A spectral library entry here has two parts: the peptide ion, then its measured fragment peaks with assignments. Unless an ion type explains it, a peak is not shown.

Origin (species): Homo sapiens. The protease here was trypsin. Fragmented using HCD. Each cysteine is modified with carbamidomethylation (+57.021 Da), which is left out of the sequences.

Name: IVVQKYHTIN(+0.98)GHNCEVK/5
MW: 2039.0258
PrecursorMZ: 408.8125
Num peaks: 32
101.071 11 imm(Q)
102.056 9 imm(E)
110.072 44 imm(H)
129.103 100 y1-H2O
130.086 36 y1-NH3
136.076 20 imm(Y)
147.113 47 y1
185.165 41 a2
213.160 17 b2
228.172 4 y2-H2O
246.181 40 y2
310.114 3 int(N(+0.98)GH)
393.682 11 y6 2+
404.122 4 int(NCE)
420.223 3 int(QKY)
422.192 20 y7 2+
429.224 4 int(KYH)
471.197 4 y8-NH3 2+
479.706 29 y8 2+
534.257 6 y13 3+
535.252 10 y4
586.770 4 y10 2+
609.966 4 y15 3+
646.296 12 y11-H2O 2+
646.789 4 y11-NH3 2+
649.297 23 y5
655.302 6 y11 2+
727.833 6 y12-H2O 2+
736.831 10 y12 2+
843.370 18 y7
958.407 32 y8
1172.525 4 y10
Reliability: secure, 99%